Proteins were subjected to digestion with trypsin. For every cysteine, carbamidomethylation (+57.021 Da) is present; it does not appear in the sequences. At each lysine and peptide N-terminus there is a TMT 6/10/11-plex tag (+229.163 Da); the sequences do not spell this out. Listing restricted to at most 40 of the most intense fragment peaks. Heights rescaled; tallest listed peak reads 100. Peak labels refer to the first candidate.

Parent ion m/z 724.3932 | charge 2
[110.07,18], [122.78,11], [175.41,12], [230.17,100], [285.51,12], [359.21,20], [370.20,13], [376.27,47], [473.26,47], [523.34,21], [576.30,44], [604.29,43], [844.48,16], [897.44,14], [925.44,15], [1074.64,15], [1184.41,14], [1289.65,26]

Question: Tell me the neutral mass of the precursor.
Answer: Take the m/z, subtract 1.00728, multiply what remains by 2, and you get 1446.772 Da.

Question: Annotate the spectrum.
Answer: y1 +K at 376.27, y2 +F at 523.34, y5 +PSH at 844.48, b1 +E at 359.21, b2 +N at 473.26, b3 +M at 604.29, b6 +PSH at 925.44, a3 at 576.30, a6 at 897.44, H immonium at 110.07, intact tag at 230.17

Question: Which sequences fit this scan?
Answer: ENMPSHFK
Confidence: very strong

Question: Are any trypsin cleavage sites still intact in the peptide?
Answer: None were missed.

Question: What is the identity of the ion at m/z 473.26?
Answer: m/z 473.26 = b2; the first 2 residues (EN), charge 1+.

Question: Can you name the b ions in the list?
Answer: b1, b2, b3 and b6.